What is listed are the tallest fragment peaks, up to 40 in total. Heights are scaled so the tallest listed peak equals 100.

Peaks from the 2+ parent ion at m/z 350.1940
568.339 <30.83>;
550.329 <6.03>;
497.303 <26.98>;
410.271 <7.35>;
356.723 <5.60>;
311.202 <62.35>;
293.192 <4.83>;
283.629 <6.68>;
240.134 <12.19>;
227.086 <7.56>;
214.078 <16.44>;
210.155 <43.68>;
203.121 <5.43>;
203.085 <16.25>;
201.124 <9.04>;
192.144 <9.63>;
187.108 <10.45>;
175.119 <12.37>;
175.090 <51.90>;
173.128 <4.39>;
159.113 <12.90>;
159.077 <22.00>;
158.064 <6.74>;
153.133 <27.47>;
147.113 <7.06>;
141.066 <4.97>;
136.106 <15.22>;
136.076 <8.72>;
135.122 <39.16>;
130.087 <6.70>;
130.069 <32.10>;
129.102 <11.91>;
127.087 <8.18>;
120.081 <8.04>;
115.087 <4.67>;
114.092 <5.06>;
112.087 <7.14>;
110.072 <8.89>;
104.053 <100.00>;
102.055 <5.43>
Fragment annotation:
imm. M	104.05
y1-H2O	135.12
y1-NH3	136.11
int AS-H2O	141.07
y1	153.13
int AS	159.08
int SV-CO	159.11
int VT-CO	173.13
a2	175.09
int SV	187.11
y2-H2O	192.14
int VT	201.12
b2	203.09
y2	210.16
y3-H2O	293.19
y3	311.20
y4	410.27
y5	497.30
y6-H2O	550.33
y6	568.34
Top hit: MASVTGK(+6), 99%
Formula: C22[13C]6H52N8O10S | Calculated mass: 698.3728 Da | Bonds covered: 6 of 6 | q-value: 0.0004 | Protein: Glycerol-3-phosphate dehydrogenase, mitochondrial (Gpd2, Q64521) | Protein's organism: Mus musculus | Observed mass: 698.373 Da

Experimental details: The sample was sourced from Mus musculus. Recorded for this sample: treatment: germ-free. Protein cleavage by trypsin. Fragmentation | HCD.